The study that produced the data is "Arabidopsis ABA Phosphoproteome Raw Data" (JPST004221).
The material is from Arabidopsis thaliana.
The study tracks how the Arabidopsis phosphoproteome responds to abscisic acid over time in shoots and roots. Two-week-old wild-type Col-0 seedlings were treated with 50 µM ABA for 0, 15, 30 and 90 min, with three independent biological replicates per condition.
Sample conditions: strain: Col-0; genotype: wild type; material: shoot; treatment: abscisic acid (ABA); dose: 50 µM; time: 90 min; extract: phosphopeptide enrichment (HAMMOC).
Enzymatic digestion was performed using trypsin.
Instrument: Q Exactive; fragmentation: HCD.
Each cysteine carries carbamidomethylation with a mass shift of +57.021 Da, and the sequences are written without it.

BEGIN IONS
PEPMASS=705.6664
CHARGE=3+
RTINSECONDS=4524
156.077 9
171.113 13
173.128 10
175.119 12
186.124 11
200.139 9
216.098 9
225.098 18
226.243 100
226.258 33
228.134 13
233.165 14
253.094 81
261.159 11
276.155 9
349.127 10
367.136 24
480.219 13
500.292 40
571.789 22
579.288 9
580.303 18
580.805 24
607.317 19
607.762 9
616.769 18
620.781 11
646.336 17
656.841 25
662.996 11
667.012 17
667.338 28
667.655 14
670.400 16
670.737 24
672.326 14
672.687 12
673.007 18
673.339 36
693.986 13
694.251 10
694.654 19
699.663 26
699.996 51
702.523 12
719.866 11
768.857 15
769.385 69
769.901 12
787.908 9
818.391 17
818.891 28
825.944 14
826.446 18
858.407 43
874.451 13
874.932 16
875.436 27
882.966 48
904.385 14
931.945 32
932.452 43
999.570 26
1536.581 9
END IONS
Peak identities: 646.336 is y5; 858.407 is y7; 768.857 is y12++; 818.391 is y13++; 874.932 is y14++; 931.945 is y15++; 253.094 is b2; 367.136 is b3; 480.219 is b4; 579.288 is b5; 719.866 is y12-H3PO4++; 769.385 is y13-H3PO4++; 825.944 is y14-H3PO4++; 882.966 is y15-H3PO4++; 349.127 is b3-H2O; 580.303 is b10-H3PO4++; 620.781 is b10-NH3++; 225.098 is a2; 673.007 is precursor-H3PO4+++; 699.663 is precursor-H2O+++; 699.996 is precursor-NH3+++; 200.139 is int. NL-CO; 228.134 is int. NL; 580.805 is b10-H3PO4++ 13C; 673.339 is precursor-H3PO4+++ 13C; 818.891 is y13++ 13C; 826.446 is y14-H3PO4++ 13C; 875.436 is y14++ 13C; 932.452 is y15++ 13C
Proposed sequence: DHNLVFRPPT[Phospho]PDRPNPY, probable
Elemental formula: C92H136N27O29P; Calculated monoisotopic mass: 2113.9735 Da; Mass error: +1.8 ppm; Share of listed intensity explained: 54%; Cleavages seen: 6 of 16; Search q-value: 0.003; Precursor neutral mass: 2113.977 Da; Specificity: one end was not made by the enzyme